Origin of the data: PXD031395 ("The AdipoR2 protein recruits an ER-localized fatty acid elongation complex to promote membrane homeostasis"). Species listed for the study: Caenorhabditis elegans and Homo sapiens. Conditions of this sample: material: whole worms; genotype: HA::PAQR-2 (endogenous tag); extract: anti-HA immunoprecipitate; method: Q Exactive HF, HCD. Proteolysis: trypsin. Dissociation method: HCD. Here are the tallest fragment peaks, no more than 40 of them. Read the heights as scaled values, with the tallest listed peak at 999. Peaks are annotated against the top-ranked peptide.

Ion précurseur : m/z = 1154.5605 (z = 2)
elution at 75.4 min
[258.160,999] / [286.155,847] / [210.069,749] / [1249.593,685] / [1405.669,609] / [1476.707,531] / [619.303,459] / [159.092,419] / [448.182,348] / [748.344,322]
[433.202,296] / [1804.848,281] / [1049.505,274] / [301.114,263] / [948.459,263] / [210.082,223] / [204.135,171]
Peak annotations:
- y2 +GK, 204.135
- y4 +ND, 433.202
- y6 +SV, 619.303
- y7 +E, 748.344
- y9 +TV, 948.459
- y10 +T, 1049.505
- y12 +AE, 1249.593
- y14 +GV, 1405.669
- y15 +A, 1476.707
- y19, 1804.848
- b2 +WV, 286.155
- a2, 258.160
- internal AGGD, 301.114
- W immonium, 159.092
Ranked matches:
#1 WVFAGGDVAGVAETTVESVNDGK (high)
Chemical formula: C101H154N26O36
Precursor mass error: +2.0 ppm
Intensity explained: 83%
Bonds covered: 11 of 22
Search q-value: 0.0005
Protein's organism: Caenorhabditis elegans